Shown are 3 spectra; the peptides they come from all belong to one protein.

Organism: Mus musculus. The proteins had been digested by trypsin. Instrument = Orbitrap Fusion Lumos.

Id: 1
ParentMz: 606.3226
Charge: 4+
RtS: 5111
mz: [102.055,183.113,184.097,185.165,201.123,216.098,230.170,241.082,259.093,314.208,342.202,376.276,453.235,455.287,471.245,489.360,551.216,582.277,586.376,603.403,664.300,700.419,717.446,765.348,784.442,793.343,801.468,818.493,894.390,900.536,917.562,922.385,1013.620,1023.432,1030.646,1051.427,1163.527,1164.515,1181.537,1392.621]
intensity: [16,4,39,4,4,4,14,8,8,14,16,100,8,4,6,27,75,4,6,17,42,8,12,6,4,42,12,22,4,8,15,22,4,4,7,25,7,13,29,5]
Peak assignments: 376.276 [y1+]; 489.360 [y2+]; 603.403 [y3+]; 717.446 [y4+]; 818.493 [y5+]; 917.562 [y6+]; 1030.646 [y7+]; 551.216 [b3+]; 664.300 [b4+]; 793.343 [b5+]; 922.385 [b6+]; 1051.427 [b7+]; 1164.515 [b8+]; 1392.621 [b9+]; 586.376 [y3-NH3+]; 700.419 [y4-NH3+]; 801.468 [y5-NH3+]; 900.536 [y6-NH3+]; 1013.620 [y7-NH3+]; 765.348 [a5+]; 894.390 [a6+]; 1023.432 [a7+]; 183.113 [int(VT-H2O)]; 201.123 [int(VT)]; 216.098 [int(TN)]; 241.082 [int(EE-H2O)]; 259.093 [int(EE)]; 314.208 [int(IVT)]; 342.202 [int(LK[Succinyl])]; 453.235 [int(ELK[Succinyl]-H2O)]; 455.287 [int(LK[Succinyl]I)]; 471.245 [int(ELK[Succinyl])]; 102.055 [imm(E)]; 230.170 [cleaved tag]
What it could be:
1. [TMT6plex]-C[Methylthio]GDLEEELK[Succinyl]IVTNNLK[TMT6plex] [90%]

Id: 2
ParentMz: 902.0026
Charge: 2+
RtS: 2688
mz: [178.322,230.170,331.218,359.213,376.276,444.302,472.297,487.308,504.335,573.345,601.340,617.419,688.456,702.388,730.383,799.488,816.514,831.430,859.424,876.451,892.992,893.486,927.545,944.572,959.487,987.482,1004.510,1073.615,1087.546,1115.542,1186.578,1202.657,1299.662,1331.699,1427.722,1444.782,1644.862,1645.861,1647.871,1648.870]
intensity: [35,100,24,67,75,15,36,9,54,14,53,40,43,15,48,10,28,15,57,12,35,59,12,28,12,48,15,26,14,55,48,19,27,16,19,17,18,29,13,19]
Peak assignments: 376.276 [y1+]; 504.335 [y2+]; 617.419 [y3+]; 688.456 [y4+]; 816.514 [y5+]; 944.572 [y6+]; 1073.615 [y7+]; 1202.657 [y8+]; 1331.699 [y9+]; 1444.782 [y10+]; 359.213 [b1+]; 472.297 [b2+]; 601.340 [b3+]; 730.383 [b4+]; 859.424 [b5+]; 987.482 [b6+]; 1115.542 [b7+]; 1186.578 [b8+]; 1299.662 [b9+]; 1427.722 [b10+]; 487.308 [y2-NH3+]; 799.488 [y5-NH3+]; 927.545 [y6-NH3+]; 331.218 [a1+]; 444.302 [a2+]; 573.345 [a3+]; 702.388 [a4+]; 831.430 [a5+]; 959.487 [a6+]; 1087.546 [a7+]; 892.992 [prec-H2O++]; 893.486 [prec-NH3++]; 230.170 [cleaved tag]
What it could be:
1. [TMT6plex]-Q[Deamidated]LEEEQQALQK[TMT6plex] [99%]

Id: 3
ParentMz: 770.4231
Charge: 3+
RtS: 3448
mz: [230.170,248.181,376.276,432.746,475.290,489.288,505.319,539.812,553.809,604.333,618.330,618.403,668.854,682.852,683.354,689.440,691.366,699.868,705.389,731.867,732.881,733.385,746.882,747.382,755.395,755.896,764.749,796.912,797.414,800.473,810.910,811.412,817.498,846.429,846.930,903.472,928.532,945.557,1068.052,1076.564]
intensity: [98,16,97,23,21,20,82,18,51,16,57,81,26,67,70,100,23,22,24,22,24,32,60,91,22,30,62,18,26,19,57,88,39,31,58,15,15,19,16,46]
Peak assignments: 376.276 [y1+]; 505.319 [y2+]; 618.403 [y3+]; 689.440 [y4+]; 817.498 [y5+]; 945.557 [y6+]; 432.746 [b3++]; 489.288 [b4++]; 553.809 [b5++]; 618.330 [b6++]; 682.852 [b7++]; 746.882 [b8++]; 810.910 [b9++]; 846.429 [b10++]; 800.473 [y5-NH3+]; 928.532 [y6-NH3+]; 764.749 [prec-NH3+++]; 230.170 [cleaved tag]; 683.354 [b7++ 13C]; 747.382 [b8++ 13C]; 811.412 [b9++ 13C]; 846.930 [b10++ 13C]
What it could be:
1. [TMT6plex]-C[Methylthio]K[TMT6plex]QLEEEQQALQ[Deamidated]K[TMT6plex] [99%]

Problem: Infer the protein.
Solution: Tropomyosin beta chain (Tpm2, P58774).

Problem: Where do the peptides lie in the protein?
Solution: CKQLEEEQQALQK (36-48), QLEEEQQALQK (38-48), CGDLEEELKIVTNNLK (190-205).

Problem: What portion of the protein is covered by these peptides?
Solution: Out of 284 residues, 29; that is 10%.